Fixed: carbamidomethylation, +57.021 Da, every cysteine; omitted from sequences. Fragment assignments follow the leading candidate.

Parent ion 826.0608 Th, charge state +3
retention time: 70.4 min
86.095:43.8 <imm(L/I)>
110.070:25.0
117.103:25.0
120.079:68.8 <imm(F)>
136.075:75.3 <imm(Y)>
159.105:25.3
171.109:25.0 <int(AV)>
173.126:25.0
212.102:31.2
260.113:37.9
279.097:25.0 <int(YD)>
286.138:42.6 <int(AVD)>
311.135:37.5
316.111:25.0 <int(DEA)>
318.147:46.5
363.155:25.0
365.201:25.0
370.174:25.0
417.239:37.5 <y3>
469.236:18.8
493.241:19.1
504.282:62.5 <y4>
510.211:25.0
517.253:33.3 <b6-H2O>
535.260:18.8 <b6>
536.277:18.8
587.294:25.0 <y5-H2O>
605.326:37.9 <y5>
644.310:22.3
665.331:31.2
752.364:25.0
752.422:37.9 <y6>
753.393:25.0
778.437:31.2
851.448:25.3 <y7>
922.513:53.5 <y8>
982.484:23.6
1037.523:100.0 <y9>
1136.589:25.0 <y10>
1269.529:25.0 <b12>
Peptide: AGFATSQQAYDEAVDAVFTSLER (90%)
Modified residues: none
Chemical formula: C108H162N28O39
Calculated monoisotopic mass: 2475.1554 Da
Explained intensity: 58%
Bonds covered: 10 of 22
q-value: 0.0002
Precursor neutral mass: 2475.161 Da
Order not shown by the fragments: A1-S6, Q7-E12, L21-R23

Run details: Protein digestion was performed with trypsin.